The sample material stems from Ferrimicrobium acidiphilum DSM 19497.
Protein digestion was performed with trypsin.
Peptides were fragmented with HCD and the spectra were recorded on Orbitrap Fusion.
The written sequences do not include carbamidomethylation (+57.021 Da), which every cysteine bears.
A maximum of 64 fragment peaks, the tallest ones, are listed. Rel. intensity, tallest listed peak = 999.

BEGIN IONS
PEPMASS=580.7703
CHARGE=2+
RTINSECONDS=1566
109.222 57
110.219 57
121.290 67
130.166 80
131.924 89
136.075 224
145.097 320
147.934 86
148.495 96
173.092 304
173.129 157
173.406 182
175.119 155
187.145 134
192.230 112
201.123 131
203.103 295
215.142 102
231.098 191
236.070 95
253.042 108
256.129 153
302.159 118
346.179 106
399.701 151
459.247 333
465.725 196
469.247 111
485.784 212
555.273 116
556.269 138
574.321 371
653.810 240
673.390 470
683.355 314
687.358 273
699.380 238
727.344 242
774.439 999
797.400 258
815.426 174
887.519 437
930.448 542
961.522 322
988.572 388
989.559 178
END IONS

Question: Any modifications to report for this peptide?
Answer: Modifications to report: none.

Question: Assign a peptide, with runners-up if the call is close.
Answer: TEDQLDHFR (0.98)

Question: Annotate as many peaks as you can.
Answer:
- y1, 175.119
- y3, 459.247
- y5, 687.358
- y7, 930.448
- y7 2+, 465.725
- b2, 231.098
- y4-H2O, 556.269
- y6-H2O, 797.400
- y6-NH3 2+, 399.701
- a2, 203.103

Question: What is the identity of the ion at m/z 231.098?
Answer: For m/z 231.098, the assignment is b2: the first 2 residues (TE), charge 1+.

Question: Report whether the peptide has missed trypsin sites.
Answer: None.